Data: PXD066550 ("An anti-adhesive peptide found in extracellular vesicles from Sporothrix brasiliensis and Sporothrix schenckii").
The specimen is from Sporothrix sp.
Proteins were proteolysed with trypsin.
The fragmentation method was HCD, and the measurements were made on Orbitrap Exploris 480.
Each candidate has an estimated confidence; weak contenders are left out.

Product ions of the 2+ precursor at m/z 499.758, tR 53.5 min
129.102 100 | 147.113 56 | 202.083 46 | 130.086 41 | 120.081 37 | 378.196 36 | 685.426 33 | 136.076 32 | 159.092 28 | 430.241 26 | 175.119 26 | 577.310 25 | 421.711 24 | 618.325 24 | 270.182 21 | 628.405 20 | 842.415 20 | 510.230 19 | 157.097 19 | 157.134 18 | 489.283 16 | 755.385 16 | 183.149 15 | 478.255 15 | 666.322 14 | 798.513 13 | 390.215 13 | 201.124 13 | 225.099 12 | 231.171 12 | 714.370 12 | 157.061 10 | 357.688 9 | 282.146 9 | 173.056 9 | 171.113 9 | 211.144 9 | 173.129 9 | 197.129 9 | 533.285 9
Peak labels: a1 at 129.102, y1-NH3 at 130.086, y1 at 147.113, b1 at 157.097, immonium W at 159.092, SH internal at 225.099, y6^2+ at 378.196, y3 at 390.215, y7^2+ at 421.711, y4 at 489.283, b4 at 510.230, y5 at 618.325, b6 at 666.322, y6 at 755.385, y7 at 842.415
First choice: (carb)-LSHEVGWK 0.85
Cleavages seen: 7 of 7
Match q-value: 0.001